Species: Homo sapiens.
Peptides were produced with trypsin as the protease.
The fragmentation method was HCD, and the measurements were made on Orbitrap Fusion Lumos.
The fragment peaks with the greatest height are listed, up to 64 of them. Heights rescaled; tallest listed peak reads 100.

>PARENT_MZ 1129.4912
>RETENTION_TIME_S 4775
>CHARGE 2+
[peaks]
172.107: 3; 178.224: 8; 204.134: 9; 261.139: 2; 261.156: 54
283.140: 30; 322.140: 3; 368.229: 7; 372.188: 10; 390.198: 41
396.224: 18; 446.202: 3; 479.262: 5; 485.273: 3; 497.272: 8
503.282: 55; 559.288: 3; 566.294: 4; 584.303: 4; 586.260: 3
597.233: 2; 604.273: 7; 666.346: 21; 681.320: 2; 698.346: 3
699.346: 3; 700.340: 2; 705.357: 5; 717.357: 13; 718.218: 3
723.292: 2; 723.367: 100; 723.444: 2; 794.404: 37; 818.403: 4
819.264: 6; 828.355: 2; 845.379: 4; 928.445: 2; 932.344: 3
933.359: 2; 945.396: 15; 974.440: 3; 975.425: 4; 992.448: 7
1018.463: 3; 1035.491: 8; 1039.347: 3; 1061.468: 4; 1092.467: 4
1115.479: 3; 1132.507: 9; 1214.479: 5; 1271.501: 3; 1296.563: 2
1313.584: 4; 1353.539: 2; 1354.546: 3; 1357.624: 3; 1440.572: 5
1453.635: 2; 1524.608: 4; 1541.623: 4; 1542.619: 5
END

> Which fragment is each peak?
y2 204.134; y3 261.156; y4 390.198; y5 503.282; y6 666.346; y7 723.367; y8 794.404; y9 945.396; y10 1092.467; y12 1353.539; y13 1440.572; y14 1541.623; b3 322.140; b6 604.273; b7 717.357; b8 818.403; b12 1313.584; y4-H2O 372.188; y5-H2O 485.273; y7-H2O 705.357; y14-NH3 1524.608; b6-H2O 586.260; b7-H2O 699.346; b12-NH3 1296.563; int PGQ 283.140; int PGQI 396.224; int YPGQ 446.202; int PGQIT 497.272; int PGQITS 584.303; y12 13C 1354.546; y14 13C 1542.619

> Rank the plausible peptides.
SAYPGQITSNM(ox)FC(triox)AGYLEGGK
Confidence: highly likely
Also possible: none found

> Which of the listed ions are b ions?
b3, b6, b7, b8 and b12.